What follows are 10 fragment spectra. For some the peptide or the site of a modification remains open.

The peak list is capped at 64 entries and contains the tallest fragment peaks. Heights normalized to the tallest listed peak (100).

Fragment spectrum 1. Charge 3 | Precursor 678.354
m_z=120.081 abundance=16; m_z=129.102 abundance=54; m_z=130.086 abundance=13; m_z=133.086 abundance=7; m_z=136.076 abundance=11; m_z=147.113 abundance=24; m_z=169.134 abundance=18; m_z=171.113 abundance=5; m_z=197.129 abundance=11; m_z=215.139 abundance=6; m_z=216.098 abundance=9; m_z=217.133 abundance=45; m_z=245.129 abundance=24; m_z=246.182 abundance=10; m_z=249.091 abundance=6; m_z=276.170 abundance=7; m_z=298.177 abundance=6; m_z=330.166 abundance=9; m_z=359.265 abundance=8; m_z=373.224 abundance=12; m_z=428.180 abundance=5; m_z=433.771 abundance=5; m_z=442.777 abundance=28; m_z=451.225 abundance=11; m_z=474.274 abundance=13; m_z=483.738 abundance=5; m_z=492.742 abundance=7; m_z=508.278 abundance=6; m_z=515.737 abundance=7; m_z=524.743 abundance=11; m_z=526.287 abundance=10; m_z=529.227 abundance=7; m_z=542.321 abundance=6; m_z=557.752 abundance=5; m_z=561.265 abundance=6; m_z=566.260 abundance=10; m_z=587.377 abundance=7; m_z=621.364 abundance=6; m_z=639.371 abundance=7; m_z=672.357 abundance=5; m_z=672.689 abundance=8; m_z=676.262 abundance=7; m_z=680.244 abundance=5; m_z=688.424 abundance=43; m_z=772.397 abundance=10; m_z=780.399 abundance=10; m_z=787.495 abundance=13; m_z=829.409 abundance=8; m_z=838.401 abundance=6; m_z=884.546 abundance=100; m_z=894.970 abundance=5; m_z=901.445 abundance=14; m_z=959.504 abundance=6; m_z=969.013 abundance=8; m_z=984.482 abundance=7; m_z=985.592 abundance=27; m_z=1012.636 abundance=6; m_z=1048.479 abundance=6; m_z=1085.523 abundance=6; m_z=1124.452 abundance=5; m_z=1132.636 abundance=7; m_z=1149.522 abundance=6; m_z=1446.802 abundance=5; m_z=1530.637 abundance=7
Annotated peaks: y1 147.11, y2 246.18, y3 359.27, y5 587.38, y6 688.42, y7 787.50, y8 884.55, y8²⁺ 442.78, y9 985.59, y10 1132.64, y16²⁺ 894.97, b2 245.13, b3 373.22, b4 474.27, b7 772.40, b8 901.45, b8²⁺ 451.23, b9 1048.48, b9²⁺ 524.74, b10 1149.52, b14²⁺ 780.40, y1-H2O 129.10, y1-NH3 130.09, y8-H2O²⁺ 433.77, y17-H2O²⁺ 959.50, b9-CH4SO 984.48, b9-H2O²⁺ 515.74, b10-CH4SO 1085.52, b10-H2O²⁺ 566.26, a2 217.13, parent-H2O³⁺ 672.36, parent-NH3³⁺ 672.69, PV-CO internal 169.13, PV internal 197.13, TI internal 215.14, M(+15.99)T internal 249.09, FK internal 276.17, TPV internal 298.18, TID internal 330.17, PSNE internal 428.18, PVTID internal 526.29, PVTIDL internal 639.37, PSNEM(+15.99)T internal 676.26, immonium F 120.08
Putative peptide: PFKTPSNEM(+15.99)TPVTIDLVK, 99%
Modifications: oxidation on M9; Calculated mass: 2032.0551 Da; Source protein: PAX3- and PAX7-binding protein 1 (PAXBP1, Q9Y5B6); Order taken from the database: P1-F2, P5-N7

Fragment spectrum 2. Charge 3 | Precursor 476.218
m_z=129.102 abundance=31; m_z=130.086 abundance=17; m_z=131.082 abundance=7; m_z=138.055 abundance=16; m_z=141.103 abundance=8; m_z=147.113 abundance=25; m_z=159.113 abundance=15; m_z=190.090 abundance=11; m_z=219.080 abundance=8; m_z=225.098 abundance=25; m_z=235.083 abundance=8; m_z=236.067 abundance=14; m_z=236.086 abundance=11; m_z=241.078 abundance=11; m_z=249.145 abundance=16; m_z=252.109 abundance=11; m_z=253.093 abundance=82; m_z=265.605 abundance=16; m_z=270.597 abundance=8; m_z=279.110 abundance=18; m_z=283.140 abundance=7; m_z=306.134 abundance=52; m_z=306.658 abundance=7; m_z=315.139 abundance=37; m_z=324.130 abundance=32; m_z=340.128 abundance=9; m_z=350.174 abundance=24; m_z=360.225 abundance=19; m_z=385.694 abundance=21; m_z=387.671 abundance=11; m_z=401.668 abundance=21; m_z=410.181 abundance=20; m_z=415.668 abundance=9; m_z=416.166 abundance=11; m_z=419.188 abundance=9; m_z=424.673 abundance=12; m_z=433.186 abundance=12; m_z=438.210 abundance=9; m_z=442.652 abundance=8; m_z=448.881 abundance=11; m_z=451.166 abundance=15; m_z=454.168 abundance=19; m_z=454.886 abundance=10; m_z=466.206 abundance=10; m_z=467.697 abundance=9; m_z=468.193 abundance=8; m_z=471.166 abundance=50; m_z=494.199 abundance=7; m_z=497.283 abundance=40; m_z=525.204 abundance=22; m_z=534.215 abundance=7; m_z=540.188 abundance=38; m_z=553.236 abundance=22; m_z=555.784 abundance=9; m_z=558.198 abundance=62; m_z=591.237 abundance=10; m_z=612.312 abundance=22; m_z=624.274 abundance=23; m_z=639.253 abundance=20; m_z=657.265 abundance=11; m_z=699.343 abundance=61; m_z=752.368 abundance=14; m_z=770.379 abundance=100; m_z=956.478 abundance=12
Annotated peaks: y1 147.11, y3 360.23, y4 497.28, y4²⁺ 249.15, y5 612.31, y5²⁺ 306.66, y6 699.34, y6²⁺ 350.17, y7 770.38, y7²⁺ 385.69, y9 956.48, b2 253.09, b3 324.13, b4 471.17, b4²⁺ 236.09, b5 558.20, b6 657.27, b10²⁺ 534.22, b11²⁺ 591.24, y1-H2O 129.10, y1-NH3 130.09, y7-H2O 752.37, b2-H2O 235.08, b5-CH4SO 494.20, b5-H2O 540.19, b5-H2O²⁺ 270.60, b6-H2O 639.25, b10-H2O²⁺ 525.20, a2 225.10, parent-CH4SO³⁺ 454.89, AM(+15.99) internal 219.08, HN internal 252.11, SDH internal 340.13, SDHN internal 454.17, DHNV internal 466.21
Putative peptide: DHAM(+15.99)SVASDHNVK, 99%
Modifications: oxidation on M4; Calculated mass: 1425.6307 Da; Source protein: PAX3- and PAX7-binding protein 1 (PAXBP1, Q9Y5B6); Order taken from the database: D1-H2

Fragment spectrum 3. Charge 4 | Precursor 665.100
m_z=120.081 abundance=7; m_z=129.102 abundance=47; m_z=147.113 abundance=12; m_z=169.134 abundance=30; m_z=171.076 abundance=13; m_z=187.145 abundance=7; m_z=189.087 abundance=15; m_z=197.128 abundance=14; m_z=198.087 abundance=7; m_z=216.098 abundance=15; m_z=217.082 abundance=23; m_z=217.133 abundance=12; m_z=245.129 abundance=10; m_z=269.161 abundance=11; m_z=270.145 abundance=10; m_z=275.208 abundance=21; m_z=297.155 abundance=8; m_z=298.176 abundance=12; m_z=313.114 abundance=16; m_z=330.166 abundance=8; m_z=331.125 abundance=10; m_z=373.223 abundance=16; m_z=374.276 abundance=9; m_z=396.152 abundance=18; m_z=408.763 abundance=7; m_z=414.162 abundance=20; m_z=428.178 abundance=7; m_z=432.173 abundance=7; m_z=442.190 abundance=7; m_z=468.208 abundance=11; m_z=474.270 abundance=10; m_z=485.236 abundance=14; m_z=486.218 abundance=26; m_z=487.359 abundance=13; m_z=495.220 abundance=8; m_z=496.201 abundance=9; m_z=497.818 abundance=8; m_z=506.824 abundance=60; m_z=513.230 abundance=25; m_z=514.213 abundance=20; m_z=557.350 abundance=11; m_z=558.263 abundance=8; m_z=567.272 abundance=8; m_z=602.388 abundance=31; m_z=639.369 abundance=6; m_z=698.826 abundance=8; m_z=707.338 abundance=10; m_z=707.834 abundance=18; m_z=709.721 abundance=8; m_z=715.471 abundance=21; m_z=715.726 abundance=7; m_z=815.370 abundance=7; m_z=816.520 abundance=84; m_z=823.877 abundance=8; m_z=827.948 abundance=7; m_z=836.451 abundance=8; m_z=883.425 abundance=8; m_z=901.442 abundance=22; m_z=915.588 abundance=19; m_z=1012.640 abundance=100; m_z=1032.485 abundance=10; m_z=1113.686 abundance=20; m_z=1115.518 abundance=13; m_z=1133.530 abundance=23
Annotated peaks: y1 147.11, y2 275.21, y3 374.28, y4 487.36, y5 602.39, y6 715.47, y7 816.52, y7²⁺ 408.76, y8 915.59, y9 1012.64, y9²⁺ 506.82, y10 1113.69, y10²⁺ 557.35, y15²⁺ 836.45, y19³⁺ 715.73, b2 217.08, b3 331.13, b4 414.16, b5 513.23, b13²⁺ 707.34, y1-H2O 129.10, y9-H2O²⁺ 497.82, y15-NH3²⁺ 827.95, b3-H2O 313.11, b4-H2O 396.15, b5-H2O 495.22, b5-NH3 496.20, b9-NH3²⁺ 485.24, b13-NH3²⁺ 698.83, a2 189.09, VP-CO internal 169.13, VP internal 197.13, NT(-18.01) internal 198.09, PF-CO internal 217.13, PF internal 245.13, NT(-18.01)V internal 297.16, TPV internal 298.18, TID internal 330.17, PFK internal 373.22, PSNE internal 428.18, PFKT internal 474.27, PVTIDL internal 639.37, immonium F 120.08
Putative peptide: TDNT(-18.01)VPFKTPSNEMTPVTIDLVKK, 80%; TDNTVPFKT(-18.01)PSNEMTPVTIDLVKK, 5%
The fragments leave the site open.
Source protein: PAX3- and PAX7-binding protein 1 (PAXBP1, Q9Y5B6)

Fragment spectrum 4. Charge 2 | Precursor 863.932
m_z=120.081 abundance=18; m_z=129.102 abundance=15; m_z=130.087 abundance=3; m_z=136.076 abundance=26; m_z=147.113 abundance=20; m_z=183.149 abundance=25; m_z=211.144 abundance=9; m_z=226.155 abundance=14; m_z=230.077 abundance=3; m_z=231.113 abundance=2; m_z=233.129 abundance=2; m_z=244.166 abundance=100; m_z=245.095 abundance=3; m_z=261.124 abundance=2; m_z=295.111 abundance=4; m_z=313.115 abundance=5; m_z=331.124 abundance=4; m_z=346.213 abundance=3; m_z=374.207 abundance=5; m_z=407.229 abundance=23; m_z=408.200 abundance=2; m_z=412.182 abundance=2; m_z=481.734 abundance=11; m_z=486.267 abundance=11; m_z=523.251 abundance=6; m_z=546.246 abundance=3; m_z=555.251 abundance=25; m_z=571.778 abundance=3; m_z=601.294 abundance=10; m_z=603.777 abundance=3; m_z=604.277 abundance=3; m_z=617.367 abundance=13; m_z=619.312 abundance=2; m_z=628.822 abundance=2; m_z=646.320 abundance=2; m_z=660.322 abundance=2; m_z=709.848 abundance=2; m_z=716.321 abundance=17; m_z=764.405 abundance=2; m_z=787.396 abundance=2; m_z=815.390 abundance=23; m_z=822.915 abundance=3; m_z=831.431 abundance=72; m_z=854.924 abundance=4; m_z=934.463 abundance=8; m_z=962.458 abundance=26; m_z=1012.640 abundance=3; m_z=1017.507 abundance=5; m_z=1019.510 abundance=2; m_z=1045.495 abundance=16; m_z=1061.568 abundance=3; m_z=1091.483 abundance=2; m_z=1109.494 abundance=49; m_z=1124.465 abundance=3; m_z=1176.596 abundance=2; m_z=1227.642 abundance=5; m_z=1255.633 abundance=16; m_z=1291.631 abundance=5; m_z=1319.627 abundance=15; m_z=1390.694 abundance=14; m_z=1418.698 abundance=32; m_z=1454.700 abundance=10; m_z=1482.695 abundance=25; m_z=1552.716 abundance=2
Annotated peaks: y1 147.11, y2 244.17, y3 407.23, y5 617.37, y6 764.41, b4 486.27, b5 601.29, b6 716.32, b7 815.39, b7²⁺ 408.20, b8 962.46, b8²⁺ 481.73, b9 1109.49, b9²⁺ 555.25, b10²⁺ 603.78, b11 1319.63, b11²⁺ 660.32, b12 1482.70, y1-H2O 129.10, y1-NH3 130.09, y2-H2O 226.16, y9-CH4SO 1061.57, y10-CH4SO 1176.60, y13-NH3 1552.72, b9-CH4SO 1045.50, b9-H2O 1091.48, b9-H2O²⁺ 546.25, b11-CH4SO 1255.63, b12-CH4SO 1418.70, a7 787.40, a8 934.46, a11 1291.63, a12 1454.70, parent-CH4SO²⁺ 831.43, parent-NH3²⁺ 854.92, PL-CO internal 183.15, PL internal 211.14, YP-CO internal 233.13, M(+15.99)P internal 245.10, YP internal 261.12, FM(+15.99) internal 295.11, PLY internal 374.21, immonium F 120.08, immonium Y 136.08, b10²⁺ M+1 604.28
Putative peptide: RTLDDDVFM(+15.99)PLYPK picked at isotope +1, 99%
Modifications: oxidation on M9; Calculated mass: 1724.8444 Da; Source protein: PAX3- and PAX7-binding protein 1 (PAXBP1, Q9Y5B6); Order taken from the database: R1-D4

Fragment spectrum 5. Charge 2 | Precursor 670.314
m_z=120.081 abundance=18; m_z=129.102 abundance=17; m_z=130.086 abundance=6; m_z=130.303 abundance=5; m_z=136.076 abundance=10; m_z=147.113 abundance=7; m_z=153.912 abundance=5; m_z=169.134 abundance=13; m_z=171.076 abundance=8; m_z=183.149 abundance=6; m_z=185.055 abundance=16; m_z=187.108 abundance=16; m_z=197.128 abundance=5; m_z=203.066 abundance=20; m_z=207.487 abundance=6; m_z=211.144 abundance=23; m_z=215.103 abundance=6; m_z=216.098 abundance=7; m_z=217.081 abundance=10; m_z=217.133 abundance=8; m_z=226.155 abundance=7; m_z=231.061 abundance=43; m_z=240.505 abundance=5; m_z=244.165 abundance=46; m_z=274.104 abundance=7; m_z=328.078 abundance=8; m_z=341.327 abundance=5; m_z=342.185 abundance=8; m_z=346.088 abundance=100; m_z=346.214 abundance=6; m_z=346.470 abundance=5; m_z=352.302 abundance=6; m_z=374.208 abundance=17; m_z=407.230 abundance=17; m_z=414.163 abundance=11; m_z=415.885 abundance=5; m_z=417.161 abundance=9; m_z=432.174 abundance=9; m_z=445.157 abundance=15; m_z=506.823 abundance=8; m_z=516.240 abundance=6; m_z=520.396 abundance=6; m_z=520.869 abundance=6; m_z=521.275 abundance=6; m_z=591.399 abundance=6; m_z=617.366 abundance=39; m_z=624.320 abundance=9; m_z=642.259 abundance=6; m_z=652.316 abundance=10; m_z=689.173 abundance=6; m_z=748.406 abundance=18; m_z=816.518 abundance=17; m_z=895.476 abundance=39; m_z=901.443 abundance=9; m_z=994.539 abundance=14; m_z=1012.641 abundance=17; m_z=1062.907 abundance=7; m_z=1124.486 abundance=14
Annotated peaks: y1 147.11, y2 244.17, y3 407.23, y5 617.37, y6 748.41, y7 895.48, y8 994.54, b2 231.06, b3 346.09, b4 445.16, y1-H2O 129.10, y1-NH3 130.09, y2-H2O 226.16, b3-H2O 328.08, a2 203.07, a4 417.16, PL-CO internal 183.15, DV-CO internal 187.11, PL internal 211.14, DV internal 215.10, MPL internal 342.19, PLY internal 374.21, immonium F 120.08, immonium Y 136.08
Putative peptide: DDDVFMPLYPK, 99%
Modifications: none; Calculated mass: 1338.6166 Da; Source protein: PAX3- and PAX7-binding protein 1 (PAXBP1, Q9Y5B6); Order taken from the database: P7-L8

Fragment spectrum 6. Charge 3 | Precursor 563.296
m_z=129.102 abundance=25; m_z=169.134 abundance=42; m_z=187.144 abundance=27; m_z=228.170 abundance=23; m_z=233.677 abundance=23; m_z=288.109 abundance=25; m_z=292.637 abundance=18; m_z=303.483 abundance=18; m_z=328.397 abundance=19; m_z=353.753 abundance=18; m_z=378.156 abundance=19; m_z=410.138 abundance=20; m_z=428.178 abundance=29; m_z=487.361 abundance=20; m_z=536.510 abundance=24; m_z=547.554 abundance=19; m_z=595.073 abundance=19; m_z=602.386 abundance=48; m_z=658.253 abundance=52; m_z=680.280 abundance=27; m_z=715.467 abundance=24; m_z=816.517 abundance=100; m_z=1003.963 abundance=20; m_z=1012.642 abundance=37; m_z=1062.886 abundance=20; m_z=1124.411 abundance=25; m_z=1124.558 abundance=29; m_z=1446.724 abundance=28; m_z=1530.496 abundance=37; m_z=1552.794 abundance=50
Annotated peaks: y4 487.36, y5 602.39, y6 715.47, y7 816.52, y9 1012.64, b4 428.18, y1-H2O 129.10, b6-H2O 658.25
Putative peptide: PSNEM(+15.99)TPVTIDLVKK, 90%
Modifications: oxidation on M5; Calculated mass: 1686.8862 Da; Source protein: PAX3- and PAX7-binding protein 1 (PAXBP1, Q9Y5B6); Order taken from the database: P1-E4, M5-T6, P7-V8, L12-K15

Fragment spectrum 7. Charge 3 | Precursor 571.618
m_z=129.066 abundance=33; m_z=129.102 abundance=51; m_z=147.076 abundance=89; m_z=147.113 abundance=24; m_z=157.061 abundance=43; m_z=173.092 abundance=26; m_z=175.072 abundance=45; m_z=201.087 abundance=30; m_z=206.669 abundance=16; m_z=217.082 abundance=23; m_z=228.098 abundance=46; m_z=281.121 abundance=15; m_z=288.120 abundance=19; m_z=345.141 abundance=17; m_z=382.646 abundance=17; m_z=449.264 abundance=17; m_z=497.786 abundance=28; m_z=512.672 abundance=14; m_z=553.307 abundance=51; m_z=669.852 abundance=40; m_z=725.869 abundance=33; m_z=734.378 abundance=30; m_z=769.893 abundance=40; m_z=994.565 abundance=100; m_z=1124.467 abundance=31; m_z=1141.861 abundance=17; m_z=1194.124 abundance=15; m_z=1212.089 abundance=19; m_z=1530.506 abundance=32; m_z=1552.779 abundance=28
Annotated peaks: y1 147.11, y8²⁺ 449.26, y9 994.57, y9²⁺ 497.79, y12²⁺ 669.85, y13²⁺ 734.38, y14²⁺ 769.89, b2 175.07, y1-H2O 129.10, y10-NH3²⁺ 553.31, y13-NH3²⁺ 725.87, b2-H2O 157.06, b3-H2O 228.10, a2 147.08, AE-CO internal 173.09, AE internal 201.09, ES internal 217.08, SAE internal 288.12, SEQ internal 345.14
Putative peptide: SSAESEQPLDKTGHVK, 90%
Modifications: none; Calculated mass: 1711.8377 Da; Source protein: PAX3- and PAX7-binding protein 1 (PAXBP1, Q9Y5B6); Order taken from the database: S5-Q7, L9-V15

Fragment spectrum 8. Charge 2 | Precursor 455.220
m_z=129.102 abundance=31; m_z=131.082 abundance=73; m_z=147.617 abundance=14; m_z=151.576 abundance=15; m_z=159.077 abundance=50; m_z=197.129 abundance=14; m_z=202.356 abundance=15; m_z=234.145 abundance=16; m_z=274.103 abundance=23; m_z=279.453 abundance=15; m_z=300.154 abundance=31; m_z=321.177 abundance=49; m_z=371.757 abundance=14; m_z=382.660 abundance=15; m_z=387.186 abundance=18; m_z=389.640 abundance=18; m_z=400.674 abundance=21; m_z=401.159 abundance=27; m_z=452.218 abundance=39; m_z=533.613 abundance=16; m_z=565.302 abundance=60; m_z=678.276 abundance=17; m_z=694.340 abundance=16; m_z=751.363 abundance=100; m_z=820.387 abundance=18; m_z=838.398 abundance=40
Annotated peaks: y2 234.15, y3 321.18, y4 452.22, y5 565.30, y6 694.34, y7 751.36, y8 838.40, b2 159.08, y1-H2O 129.10, y8-H2O 820.39, a2 131.08, SGE internal 274.10, GEL internal 300.15, SGEL internal 387.19
Putative peptide: ASGELMSSK, 99%
Modifications: none; Calculated mass: 908.4273 Da; Source protein: U5 small nuclear ribonucleoprotein 200 kDa helicase (SNRNP200, O75643); Order taken from the database: S8-K9

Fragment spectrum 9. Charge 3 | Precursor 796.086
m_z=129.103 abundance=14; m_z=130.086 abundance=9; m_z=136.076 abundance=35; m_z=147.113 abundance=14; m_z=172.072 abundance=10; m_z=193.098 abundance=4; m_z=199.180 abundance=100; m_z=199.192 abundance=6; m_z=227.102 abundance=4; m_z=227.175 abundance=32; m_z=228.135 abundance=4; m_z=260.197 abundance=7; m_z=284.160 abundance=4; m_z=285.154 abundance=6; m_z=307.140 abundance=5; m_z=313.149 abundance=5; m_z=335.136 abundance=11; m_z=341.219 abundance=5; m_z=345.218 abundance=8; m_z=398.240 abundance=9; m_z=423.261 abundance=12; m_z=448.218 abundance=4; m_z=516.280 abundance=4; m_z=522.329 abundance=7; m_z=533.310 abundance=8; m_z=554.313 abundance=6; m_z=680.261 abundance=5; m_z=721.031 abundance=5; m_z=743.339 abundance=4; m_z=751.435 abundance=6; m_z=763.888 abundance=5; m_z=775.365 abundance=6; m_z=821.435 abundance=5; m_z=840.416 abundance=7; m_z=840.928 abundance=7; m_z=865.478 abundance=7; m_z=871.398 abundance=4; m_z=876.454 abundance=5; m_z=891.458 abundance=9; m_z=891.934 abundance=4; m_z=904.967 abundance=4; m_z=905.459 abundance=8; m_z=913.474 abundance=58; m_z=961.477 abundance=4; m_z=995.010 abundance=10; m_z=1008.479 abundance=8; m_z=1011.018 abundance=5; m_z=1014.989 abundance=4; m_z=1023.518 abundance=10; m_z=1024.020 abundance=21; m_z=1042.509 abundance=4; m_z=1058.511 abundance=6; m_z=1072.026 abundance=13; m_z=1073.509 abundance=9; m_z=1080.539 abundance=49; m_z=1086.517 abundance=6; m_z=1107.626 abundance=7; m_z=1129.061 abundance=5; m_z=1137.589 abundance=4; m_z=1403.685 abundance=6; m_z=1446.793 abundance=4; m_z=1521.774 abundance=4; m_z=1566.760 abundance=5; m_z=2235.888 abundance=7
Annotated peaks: y1 147.11, y2 260.20, y3 423.26, y4 522.33, y6 751.44, y7 865.48, y9 1107.63, y9²⁺ 554.31, y14²⁺ 821.44, y16²⁺ 913.47, y17²⁺ 995.01, y18²⁺ 1023.52, y19²⁺ 1080.54, b2 227.18, b3 341.22, b4 398.24, b14 1521.77, y1-H2O 129.10, y1-NH3 130.09, y16-NH3²⁺ 904.97, y19-NH3²⁺ 1072.03, a2 199.18, NG internal 172.07, IN internal 228.14, PSV internal 284.16, ING internal 285.15, NGY internal 335.14, INGY internal 448.22, immonium Y 136.08, y18²⁺ M+1 1024.02
Putative peptide: LINGYPSVVNAENKNTQVYLK, carrying a sodium ion in place of a proton (+21.982 Da) at an undetermined site, 90%
Source protein: PAX3- and PAX7-binding protein 1 (PAXBP1, Q9Y5B6)

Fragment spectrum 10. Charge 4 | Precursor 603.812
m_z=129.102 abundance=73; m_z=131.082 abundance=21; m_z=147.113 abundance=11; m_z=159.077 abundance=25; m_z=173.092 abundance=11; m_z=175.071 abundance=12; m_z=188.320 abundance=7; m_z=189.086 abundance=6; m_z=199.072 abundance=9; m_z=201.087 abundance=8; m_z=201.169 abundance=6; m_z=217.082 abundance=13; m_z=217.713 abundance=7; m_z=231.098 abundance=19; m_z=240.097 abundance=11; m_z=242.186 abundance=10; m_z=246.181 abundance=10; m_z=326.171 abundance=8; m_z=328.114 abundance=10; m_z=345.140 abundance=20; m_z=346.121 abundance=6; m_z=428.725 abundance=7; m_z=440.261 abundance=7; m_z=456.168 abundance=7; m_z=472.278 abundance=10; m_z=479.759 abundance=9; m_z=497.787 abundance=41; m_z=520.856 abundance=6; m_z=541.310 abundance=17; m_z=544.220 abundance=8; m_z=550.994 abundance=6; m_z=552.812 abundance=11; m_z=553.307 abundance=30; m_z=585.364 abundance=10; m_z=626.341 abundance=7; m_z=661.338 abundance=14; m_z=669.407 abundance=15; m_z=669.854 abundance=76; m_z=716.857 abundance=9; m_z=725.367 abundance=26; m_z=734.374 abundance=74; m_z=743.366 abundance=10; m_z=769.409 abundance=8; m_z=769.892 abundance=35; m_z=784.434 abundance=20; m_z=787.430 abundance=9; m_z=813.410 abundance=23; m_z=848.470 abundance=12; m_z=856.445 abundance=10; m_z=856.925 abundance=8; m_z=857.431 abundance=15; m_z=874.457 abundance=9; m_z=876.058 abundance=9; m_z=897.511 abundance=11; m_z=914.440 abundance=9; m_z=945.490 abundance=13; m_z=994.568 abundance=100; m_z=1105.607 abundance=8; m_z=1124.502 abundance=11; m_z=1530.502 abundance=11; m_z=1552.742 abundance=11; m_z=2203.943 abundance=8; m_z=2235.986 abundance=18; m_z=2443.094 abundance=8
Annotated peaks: y1 147.11, y2 246.18, y4 440.26, y5 541.31, y6 669.41, y7 784.43, y8 897.51, y9 994.57, y9²⁺ 497.79, y11²⁺ 626.34, y12²⁺ 669.85, y13²⁺ 734.37, y14²⁺ 769.89, y15²⁺ 813.41, y16²⁺ 856.93, y17²⁺ 914.44, b2 242.19, b4 472.28, b5 585.36, b7 787.43, b8 874.46, b9 945.49, y1-H2O 129.10, y10-NH3 1105.61, y10-H2O²⁺ 552.81, y10-NH3²⁺ 553.31, y12-NH3²⁺ 661.34, y13-H2O²⁺ 725.37, b7-H2O 769.41, b8-H2O 856.45, b8-NH3 857.43, b8-H2O²⁺ 428.73, SA-CO internal 131.08, SA internal 159.08, AE-CO internal 173.09, SS internal 175.07, ES-CO internal 189.09, ES-H2O internal 199.07, AE internal 201.09, ES internal 217.08, TE internal 231.10, PLD internal 326.17, SEQ internal 345.14
Putative peptide: IKTELN(+0.98)SSAESEQPLDKTGHVK, 98%
Modifications: deamidation on N6; Calculated mass: 2411.2180 Da; Source protein: PAX3- and PAX7-binding protein 1 (PAXBP1, Q9Y5B6); Order taken from the database: I1-K2, T3-E4, E12-Q13, G19-H20

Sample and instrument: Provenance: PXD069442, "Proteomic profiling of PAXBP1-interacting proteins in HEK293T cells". The sample was taken from Homo sapiens. Recorded for this sample: strain: HEK293T; material: cells; extract: in-gel tryptic digest of gel slices. Peptides were generated by digestion with trypsin. The instrument was Orbitrap Fusion, and the fragmentation method was HCD.